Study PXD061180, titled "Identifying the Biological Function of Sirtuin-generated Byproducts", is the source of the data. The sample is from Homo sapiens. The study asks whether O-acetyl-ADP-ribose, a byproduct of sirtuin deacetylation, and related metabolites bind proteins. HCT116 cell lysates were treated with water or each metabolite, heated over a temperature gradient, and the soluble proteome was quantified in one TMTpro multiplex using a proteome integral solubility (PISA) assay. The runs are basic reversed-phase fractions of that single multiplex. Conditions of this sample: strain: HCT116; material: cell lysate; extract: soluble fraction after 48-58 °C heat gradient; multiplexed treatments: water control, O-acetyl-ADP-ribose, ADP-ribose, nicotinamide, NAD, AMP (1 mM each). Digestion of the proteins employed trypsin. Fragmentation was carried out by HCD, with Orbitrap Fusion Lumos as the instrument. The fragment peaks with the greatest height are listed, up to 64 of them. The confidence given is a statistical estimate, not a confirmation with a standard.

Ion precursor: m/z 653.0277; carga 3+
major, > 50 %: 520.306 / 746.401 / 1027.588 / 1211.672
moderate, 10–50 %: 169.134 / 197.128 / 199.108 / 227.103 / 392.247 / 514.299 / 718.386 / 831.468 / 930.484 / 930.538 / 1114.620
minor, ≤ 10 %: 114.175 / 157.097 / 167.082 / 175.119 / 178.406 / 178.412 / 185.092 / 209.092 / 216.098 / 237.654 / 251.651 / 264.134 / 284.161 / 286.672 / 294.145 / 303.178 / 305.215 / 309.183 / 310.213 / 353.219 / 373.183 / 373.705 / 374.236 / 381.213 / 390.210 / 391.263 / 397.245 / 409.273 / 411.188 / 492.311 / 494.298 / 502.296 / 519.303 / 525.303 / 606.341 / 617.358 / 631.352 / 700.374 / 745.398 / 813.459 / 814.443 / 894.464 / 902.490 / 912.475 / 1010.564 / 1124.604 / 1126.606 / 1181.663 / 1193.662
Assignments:
  157.097 PS-28 internal
  167.082 PS-18 internal
  169.134 PV-28 internal
  175.119 y_1
  185.092 PS internal
  197.128 PV internal
  199.108 PE-28 internal
  209.092 PE-18 internal
  216.098 SQ internal
  227.103 PE internal
  284.161 SPV internal
  303.178 y_2
  305.215 intact tag
  310.213 PVL internal
  373.183 y_3-17
  381.213 PSPV internal
  390.210 y_3
  392.247 b_1
  397.245 SPVL internal
  411.188 PEPS internal
  492.311 a_2
  494.298 PSPVL internal
  502.296 b_2-18
  514.299 y_9^2
  520.306 b_2
  525.303 PVLSQ internal
  606.341 y_11^2
  617.358 b_3
  631.352 y_5
  700.374 y_6-18
  718.386 y_6
  746.401 b_4
  813.459 y_7-18
  814.443 y_7-17
  831.468 y_7
  902.490 a_6
  912.475 b_6-18
  930.484 b_6
  930.538 y_8
  1010.564 y_9-17
  1027.588 y_9
  1114.620 y_10
  1126.606 b_8
  1193.662 y_11-18
  1211.672 y_11
Possible sequences:
1. [TMTpro]-SQPEPSPVLSQLSQR (0.99)
Modified residues: a TMTpro tag on the N-terminus
Molecular formula: C78[13C]7H142N22[15N]2O28
Precursor mass error: +0.6 ppm
Intensity explained: 91%
Backbone bonds with an ion: 13 of 14
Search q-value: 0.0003
Organism: Homo sapiens
Neutral mass: 1956.061 Da
Order taken from the database: Q11-L12